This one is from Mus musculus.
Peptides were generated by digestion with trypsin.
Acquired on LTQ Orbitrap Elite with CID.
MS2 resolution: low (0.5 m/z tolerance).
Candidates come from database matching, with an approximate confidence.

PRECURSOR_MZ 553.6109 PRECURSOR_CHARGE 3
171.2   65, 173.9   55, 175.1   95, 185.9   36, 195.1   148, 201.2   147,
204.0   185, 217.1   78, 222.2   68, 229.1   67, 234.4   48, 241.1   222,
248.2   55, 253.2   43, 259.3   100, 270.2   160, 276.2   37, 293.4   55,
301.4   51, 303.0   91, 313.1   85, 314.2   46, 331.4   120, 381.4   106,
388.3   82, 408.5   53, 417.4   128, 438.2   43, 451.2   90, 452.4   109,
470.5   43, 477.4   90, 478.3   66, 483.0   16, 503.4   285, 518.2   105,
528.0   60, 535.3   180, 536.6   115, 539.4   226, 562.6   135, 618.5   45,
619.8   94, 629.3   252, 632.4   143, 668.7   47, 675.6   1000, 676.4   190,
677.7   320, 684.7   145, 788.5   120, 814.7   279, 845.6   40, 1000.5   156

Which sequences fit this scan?
HGGSVTFQGIGDDQIK
Certainty: high

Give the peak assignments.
{"b2 or y3^2": 195.1, "b6^2": 270.2, "y3": 388.3, "b5": 438.2, "y4": 503.4, "b6": 539.4, "y5": 618.5, "y6": 675.6, "y6 isotope": 676.4, "y7": 788.5, "b8": 814.7, "y8": 845.6}